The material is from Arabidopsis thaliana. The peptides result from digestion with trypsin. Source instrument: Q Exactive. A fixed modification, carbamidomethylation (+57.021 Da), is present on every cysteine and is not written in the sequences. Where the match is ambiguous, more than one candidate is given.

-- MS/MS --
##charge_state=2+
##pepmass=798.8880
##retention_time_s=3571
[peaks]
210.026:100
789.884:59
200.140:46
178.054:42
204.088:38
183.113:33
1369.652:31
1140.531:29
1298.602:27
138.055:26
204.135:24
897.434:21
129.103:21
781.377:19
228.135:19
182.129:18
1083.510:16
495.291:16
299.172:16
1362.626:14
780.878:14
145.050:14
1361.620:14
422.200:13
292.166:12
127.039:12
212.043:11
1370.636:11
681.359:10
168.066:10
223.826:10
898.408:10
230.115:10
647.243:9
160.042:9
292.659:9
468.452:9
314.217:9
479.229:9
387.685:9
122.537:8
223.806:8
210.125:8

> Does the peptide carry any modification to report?
No, none.

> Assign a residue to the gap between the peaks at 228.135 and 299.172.
It works out to 71.037, which fits alanine (A) (residue mass 71.037).

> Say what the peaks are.
204.135 y2 +GK, 495.291 y4 +YK, 681.359 y6 +GE, 897.434 y8 +SE, 1083.510 y9 +W, 1140.531 y10 +G, 1298.602 y12 +GT, 1369.652 y13 +A, 228.135 b2 +QV, 299.172 b3 +A, 129.103 y1-H2O, 314.217 y3-H2O, 210.125 b2-H2O, 898.408 b9-H2O, 200.140 a2, 789.884 prec-H2O++, 230.115 int(AGT)

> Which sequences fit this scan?
QVAGTGWSEGEYKGK
Reliability: 0.99

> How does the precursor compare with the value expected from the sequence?
The error is +2.2 ppm, given a calculated m/z of 798.8863.

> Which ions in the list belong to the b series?
b2 and b3.

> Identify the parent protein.
SH3 domain-containing protein 1 (SH3P1, Q9C865), residues 397 to 411; number of other genes with the same peptide: 3.

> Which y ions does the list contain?
y2, y4, y6, y8, y9, y10, y12 and y13.